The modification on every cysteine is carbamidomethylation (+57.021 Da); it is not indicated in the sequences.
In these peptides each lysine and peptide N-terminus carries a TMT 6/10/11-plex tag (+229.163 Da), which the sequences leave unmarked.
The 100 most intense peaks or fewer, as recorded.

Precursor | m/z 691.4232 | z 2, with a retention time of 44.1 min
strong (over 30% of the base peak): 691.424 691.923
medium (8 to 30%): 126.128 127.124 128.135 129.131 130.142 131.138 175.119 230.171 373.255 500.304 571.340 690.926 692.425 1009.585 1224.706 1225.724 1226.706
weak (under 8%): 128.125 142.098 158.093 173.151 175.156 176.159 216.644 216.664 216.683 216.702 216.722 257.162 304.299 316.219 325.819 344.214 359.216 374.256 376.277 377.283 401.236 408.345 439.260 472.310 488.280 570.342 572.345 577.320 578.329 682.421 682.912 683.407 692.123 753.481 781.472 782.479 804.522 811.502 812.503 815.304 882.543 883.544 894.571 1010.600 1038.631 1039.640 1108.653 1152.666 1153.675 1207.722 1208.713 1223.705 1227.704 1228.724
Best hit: NGVAPIIDVVR, probability 0.99
PTMs: only the fixed ones; Elemental formula: C59[13C]4H109N16[15N]O17; Monoisotopic mass: 1380.8292 Da; Backbone bonds with an ion: 9 of 10; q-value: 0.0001; Neutral mass: 1380.832 Da; Order not shown by the fragments: P5-I6
Fragment assignments:
m/z 691.424: parent++
m/z 691.923: parent++ 13C
m/z 692.425: parent++ 13C2
m/z 130.142: reporter ion
m/z 373.255: y3
m/z 128.135: reporter ion
m/z 131.138: reporter ion
m/z 127.124: reporter ion
m/z 175.119: y1
m/z 129.131: reporter ion
m/z 126.128: reporter ion
m/z 230.171: whole tag
m/z 571.340: b4
m/z 1009.585: b8
m/z 500.304: b3
m/z 344.214: b1
m/z 1038.631: y10
m/z 882.543: y8
m/z 781.472: b6
m/z 682.912: parent-NH3++
m/z 683.407: parent-NH3++ 13C
m/z 401.236: b2
m/z 811.502: y7
m/z 572.345: b4 13C
m/z 374.256: y3 13C
m/z 257.162: y2-NH3
m/z 1039.640: y10 13C
m/z 812.503: y7 13C
m/z 472.310: a3
m/z 1108.653: b9
m/z 883.544: y8 13C
m/z 1207.722: b10
m/z 753.481: a6
m/z 782.479: b6 13C
m/z 682.421: parent-H2O++
m/z 158.093: y1-NH3
m/z 894.571: b7
m/z 488.280: y4
m/z 316.219: a1
m/z 128.125: reporter ion

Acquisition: The sample was prepared from Rattus norvegicus. Sample conditions: material: adenohypophysis; multiplexed conditions: negative control and GnRH (gonadorelin) treated. Peptides were produced with trypsin as the protease. MS instrument: Q Exactive HF | fragmentation: HCD.